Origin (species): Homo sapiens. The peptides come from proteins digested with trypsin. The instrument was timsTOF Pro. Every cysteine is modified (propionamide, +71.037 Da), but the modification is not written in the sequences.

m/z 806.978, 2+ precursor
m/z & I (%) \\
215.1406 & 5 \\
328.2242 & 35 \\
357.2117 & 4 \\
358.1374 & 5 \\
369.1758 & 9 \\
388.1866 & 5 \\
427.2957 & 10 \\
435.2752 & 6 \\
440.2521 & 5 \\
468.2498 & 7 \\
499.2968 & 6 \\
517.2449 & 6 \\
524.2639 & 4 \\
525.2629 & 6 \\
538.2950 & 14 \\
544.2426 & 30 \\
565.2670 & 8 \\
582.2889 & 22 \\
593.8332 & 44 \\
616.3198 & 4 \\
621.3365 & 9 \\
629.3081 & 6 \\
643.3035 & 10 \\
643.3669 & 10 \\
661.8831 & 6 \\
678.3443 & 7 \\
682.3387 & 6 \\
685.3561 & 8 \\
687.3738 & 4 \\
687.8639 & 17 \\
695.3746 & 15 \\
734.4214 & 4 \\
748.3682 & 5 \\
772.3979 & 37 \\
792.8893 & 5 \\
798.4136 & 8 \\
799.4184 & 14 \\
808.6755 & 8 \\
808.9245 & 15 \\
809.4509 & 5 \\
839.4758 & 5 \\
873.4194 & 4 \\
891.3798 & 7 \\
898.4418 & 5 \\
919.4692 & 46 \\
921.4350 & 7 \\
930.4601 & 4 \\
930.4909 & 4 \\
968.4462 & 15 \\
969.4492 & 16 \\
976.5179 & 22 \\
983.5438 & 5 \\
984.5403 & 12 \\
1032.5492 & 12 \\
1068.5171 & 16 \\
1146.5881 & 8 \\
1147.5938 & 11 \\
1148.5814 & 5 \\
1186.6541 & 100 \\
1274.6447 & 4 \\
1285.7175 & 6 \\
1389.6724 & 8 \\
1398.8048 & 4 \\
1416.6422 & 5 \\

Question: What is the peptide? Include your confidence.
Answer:
1. TIIVPIGGQIADFLR	very high, 99%

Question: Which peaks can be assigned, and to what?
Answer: 435.2752 is y3, 621.3365 is y5, 734.4214 is y6, 976.5179 is y9, 1186.6541 is y11, 593.8332 is y11++, 1285.7175 is y12, 643.3669 is y12++, 1398.8048 is y13, 215.1406 is b2, 328.2242 is b3, 427.2957 is b4

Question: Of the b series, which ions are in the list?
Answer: b2, b3 and b4.

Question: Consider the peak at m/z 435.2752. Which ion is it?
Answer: Ion y3 is the peak at m/z 435.2752: the last 3 residues (FLR), charge 1+.

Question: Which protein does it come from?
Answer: Vesicular glutamate transporter 1 (SLC17A7, Q9P2U7), residues 352 to 366; the same sequence is also encoded elsewhere (other genes: 1).